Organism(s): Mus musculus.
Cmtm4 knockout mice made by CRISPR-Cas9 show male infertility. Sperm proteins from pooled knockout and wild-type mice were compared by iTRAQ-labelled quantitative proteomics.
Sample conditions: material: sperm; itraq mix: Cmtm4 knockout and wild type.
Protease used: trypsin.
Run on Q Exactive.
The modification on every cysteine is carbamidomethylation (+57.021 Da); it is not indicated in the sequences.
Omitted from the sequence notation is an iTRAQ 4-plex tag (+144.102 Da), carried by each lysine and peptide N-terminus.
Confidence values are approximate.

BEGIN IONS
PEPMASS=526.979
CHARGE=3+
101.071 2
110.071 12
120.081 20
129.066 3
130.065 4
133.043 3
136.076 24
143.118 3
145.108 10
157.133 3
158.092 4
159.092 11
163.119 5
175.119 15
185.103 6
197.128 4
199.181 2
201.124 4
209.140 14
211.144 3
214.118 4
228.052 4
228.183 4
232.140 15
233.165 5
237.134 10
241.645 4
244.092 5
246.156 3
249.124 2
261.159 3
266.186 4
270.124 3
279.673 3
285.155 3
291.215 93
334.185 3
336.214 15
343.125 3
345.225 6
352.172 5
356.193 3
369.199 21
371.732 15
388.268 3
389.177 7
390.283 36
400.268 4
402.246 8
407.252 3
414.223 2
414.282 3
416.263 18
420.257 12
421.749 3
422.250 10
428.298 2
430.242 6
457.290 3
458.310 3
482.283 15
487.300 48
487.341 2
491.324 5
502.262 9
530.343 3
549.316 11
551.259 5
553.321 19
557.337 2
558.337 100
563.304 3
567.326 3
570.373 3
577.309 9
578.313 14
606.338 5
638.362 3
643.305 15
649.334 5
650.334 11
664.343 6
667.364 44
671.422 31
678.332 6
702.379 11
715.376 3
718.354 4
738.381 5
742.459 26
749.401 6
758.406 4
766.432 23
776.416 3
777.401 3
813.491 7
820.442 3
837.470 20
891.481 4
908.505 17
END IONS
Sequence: SIAAAIAAVNALHGR, high, 99%
Elemental formula: C66[13C]3H119N22[15N]O19 | Intensity explained: 49% | Bond coverage: 13 of 14 | Organism: Mus musculus | Neutral mass: 1577.915 Da | Termini: one end was not made by the enzyme
Identified fragments: 175.119 y1 | 369.199 y3 | 185.103 y3²⁺ | 482.283 y4 | 241.645 y4²⁺ | 553.321 y5 | 667.364 y6 | 334.185 y6²⁺ | 766.432 y7 | 837.470 y8 | 908.505 y9 | 232.140 b1 | 345.225 b2 | 416.263 b3 | 487.300 b4 | 558.337 b5 | 671.422 b6 | 742.459 b7 | 813.491 b8 | 158.092 y1-NH3 | 352.172 y3-NH3 | 650.334 y6-NH3 | 749.401 y7-NH3 | 820.442 y8-NH3 | 891.481 y9-NH3 | 388.268 a3 | 530.343 a5 | 214.118 internal-VN | 285.155 internal-AVN | 356.193 internal-AAVN | 110.071 Imm-H | 145.108 cleaved tag